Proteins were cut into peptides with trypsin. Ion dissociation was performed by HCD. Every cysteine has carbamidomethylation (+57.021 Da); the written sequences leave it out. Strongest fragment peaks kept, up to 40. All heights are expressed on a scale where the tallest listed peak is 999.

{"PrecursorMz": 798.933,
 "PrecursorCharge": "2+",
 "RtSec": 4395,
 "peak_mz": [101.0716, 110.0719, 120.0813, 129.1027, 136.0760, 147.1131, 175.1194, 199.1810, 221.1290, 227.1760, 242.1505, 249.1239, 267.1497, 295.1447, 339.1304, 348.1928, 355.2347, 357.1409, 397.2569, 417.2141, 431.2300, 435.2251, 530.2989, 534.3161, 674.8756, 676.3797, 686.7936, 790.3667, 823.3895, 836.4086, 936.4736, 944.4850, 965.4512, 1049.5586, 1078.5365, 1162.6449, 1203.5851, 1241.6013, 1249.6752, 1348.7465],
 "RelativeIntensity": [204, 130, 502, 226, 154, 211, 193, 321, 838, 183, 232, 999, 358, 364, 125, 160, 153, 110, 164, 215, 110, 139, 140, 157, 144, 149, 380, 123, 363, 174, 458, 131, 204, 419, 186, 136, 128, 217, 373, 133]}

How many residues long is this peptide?
Residues: 13.

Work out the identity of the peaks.
- 147.1131: y1 +K
- 397.2569: y3 +HL
- 534.3161: y4 +H
- 823.3895: y6 +CE
- 936.4736: y7 +I
- 1049.5586: y8 +L
- 1162.6449: y9 +L
- 1249.6752: y10 +S
- 1348.7465: y11 +V
- 674.8756: y11(2+)
- 249.1239: b2 +TF
- 348.1928: b3 +V
- 435.2251: b4 +S
- 129.1027: y1-H2O
- 417.2141: b4-H2O
- 530.2989: b5-H2O
- 221.1290: a2
- 199.1810: int(LL-CO)
- 227.1760: int(LL)
- 110.0719: immonium H
- 120.0813: immonium F

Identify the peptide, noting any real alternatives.
TFVSLLICEHHLK
Chance of being right: 0.99
Other candidates: none